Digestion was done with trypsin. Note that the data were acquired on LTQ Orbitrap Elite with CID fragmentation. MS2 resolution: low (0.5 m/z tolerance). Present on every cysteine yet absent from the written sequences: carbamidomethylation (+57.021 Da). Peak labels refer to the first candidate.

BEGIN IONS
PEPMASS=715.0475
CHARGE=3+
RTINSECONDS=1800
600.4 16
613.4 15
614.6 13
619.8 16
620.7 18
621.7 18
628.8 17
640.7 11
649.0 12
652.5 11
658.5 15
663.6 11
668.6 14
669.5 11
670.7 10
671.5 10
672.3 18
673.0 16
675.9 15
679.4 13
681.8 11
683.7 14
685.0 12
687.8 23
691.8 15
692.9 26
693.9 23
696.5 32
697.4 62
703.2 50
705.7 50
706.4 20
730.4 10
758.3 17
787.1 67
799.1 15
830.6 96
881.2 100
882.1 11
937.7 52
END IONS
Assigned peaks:
mz,ion
672.3,y13^2
758.3,y15^2
787.1,y16^2
830.6,y17^2
881.2,y18^2
937.7,y19^2
Leading candidate: IGVLTSGGDSPGM[Oxidation]NAAIRGVVR
Match confidence: high
Theoretical neutral mass: 2142.1215 Da
Mass error: -0.4 ppm
Intensity explained: 36%
Backbone bonds with an ion: 6 of 21
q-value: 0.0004
Precursor neutral mass: 2142.121 Da
Residues the ladder does not order: I1-V3, G8-D9, S10-R22